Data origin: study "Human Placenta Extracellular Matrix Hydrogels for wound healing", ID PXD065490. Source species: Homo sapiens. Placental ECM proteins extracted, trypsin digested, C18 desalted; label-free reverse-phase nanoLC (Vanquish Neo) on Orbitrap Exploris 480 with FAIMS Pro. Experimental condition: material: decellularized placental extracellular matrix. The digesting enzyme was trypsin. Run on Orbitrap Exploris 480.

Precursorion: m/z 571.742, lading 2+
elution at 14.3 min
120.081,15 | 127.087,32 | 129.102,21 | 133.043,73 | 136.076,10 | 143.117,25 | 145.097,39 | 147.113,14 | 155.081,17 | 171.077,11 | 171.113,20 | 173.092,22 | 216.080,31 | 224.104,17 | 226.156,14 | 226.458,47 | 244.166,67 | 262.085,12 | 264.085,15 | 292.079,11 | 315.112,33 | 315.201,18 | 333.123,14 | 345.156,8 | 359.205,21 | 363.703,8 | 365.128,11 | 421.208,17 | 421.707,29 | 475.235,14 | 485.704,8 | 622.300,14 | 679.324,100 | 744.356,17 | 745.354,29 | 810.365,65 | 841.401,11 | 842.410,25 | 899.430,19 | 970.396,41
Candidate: ATC(cam)MGFC(cam)APK
Conf.: 0.99
Modifications: carbamidomethylation on C3 and carbamidomethylation on C7 | Monoisotopic mass: 1141.4719 Da | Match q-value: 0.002 | Source protein: Tissue factor pathway inhibitor 2 (TFPI2, P48307) | Protein positions: 143-152 | Species: Homo sapiens | Observed mass: 1141.469 Da | Cleavage: one end was not made by the enzyme | Order taken from the database: A1-T2
Peak annotations: imm(F) at 120.081, y1-H2O at 129.102, imm(C(cam)) at 133.043, a2 at 145.097, y1 at 147.113, b2-H2O at 155.081, b2 at 173.092, y2-H2O at 226.156, y2 at 244.166, int(TC(cam)) at 262.085, int(C(cam)M-CO) at 264.085, int(C(cam)M) at 292.079, b3-H2O at 315.112, y3 at 315.201, b3 at 333.123, int(GFC(cam)) at 365.128, y4 at 475.235, y8++ at 485.704, y5 at 622.300, y6 at 679.324, y7 at 810.365, y8 at 970.396